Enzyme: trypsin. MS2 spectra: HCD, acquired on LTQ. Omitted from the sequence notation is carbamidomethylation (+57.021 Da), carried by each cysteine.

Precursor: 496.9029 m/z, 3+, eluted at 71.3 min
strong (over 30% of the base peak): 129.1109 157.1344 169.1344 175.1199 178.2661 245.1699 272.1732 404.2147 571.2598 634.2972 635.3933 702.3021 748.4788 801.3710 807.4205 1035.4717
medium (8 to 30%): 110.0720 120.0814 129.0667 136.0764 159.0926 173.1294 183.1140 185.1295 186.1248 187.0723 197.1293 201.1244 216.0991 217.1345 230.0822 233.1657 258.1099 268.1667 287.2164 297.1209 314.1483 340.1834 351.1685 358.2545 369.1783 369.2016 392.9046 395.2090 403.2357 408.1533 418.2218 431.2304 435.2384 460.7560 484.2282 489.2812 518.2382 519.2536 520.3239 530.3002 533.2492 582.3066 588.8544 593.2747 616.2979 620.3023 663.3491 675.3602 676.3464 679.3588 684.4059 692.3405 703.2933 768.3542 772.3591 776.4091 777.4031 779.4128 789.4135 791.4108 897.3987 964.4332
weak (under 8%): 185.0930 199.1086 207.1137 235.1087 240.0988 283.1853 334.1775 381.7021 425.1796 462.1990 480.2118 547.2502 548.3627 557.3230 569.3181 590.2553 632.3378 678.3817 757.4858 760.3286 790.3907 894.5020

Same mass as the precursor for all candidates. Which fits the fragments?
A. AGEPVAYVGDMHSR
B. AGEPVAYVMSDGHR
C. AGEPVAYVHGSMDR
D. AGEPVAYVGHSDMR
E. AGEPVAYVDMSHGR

Best fit: B
b and y ions that find a matching peak: 9 for A, 12 for B, 9 for C, 9 for D and 10 for E.

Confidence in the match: 0.99
Peak identities:
ion	m/z
y_1	175.12
y_3	369.20
y_4	484.23
y_5	571.26
y_6	702.30
y_7	801.37
y_8	964.43
y_9	1035.47
y_9^2	518.24
y_11^2	616.30
b_2	129.07
b_3	258.11
b_3-18	240.10
immonium H	110.07
immonium Y	136.08